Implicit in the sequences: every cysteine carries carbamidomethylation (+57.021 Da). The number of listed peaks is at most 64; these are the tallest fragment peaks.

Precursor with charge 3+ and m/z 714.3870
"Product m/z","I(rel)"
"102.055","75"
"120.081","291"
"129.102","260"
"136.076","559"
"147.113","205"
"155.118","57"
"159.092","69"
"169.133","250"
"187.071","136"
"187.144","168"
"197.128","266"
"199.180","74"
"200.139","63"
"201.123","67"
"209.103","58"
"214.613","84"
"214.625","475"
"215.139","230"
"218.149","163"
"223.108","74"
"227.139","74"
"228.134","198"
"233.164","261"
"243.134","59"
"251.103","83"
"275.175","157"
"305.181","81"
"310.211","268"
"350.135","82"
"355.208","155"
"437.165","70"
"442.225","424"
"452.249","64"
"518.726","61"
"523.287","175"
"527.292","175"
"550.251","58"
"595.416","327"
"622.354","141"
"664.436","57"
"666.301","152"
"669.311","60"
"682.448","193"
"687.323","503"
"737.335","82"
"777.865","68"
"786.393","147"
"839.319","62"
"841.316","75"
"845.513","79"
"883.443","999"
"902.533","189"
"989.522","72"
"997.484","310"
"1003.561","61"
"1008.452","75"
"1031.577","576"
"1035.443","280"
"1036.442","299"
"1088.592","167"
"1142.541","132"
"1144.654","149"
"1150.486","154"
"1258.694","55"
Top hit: (+26.02)-KLTIISYGELNPVCTAHAK
How sure: tentative
Observed mass: 2140.139 Da
Interpreted peaks:
m/z 102.055: imm(E)
m/z 129.102: y1-18
m/z 136.076: imm(Y)
m/z 147.113: y1
m/z 155.118: b1
m/z 169.133: internal PV-28
m/z 187.071: internal GE
m/z 187.144: internal LT-28
m/z 197.128: internal PV
m/z 200.139: y2-18
m/z 201.123: y2-17
m/z 209.103: internal AH
m/z 215.139: internal LT
m/z 218.149: y2
m/z 223.108: internal SY-28
m/z 228.134: internal LN
m/z 243.134: internal EL
m/z 251.103: internal SY
m/z 350.135: internal YGE
m/z 355.208: y3
m/z 437.165: internal SYGE
m/z 442.225: y8^2+
m/z 527.292: y5
m/z 595.416: b5
m/z 664.436: b6-18
m/z 666.301: internal PVCTAH
m/z 669.311: y6-18
m/z 682.448: b6
m/z 687.323: y6
m/z 786.393: y7
m/z 845.513: b7
m/z 883.443: y8
m/z 902.533: b8
m/z 997.484: y9
m/z 1031.577: b9
m/z 1144.654: b10
m/z 1258.694: b11

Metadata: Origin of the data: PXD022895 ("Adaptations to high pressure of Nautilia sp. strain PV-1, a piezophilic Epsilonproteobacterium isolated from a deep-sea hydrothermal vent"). Sample species: Nautilia sp. PV-1. Digested with trypsin. Data were collected on Q Exactive HF.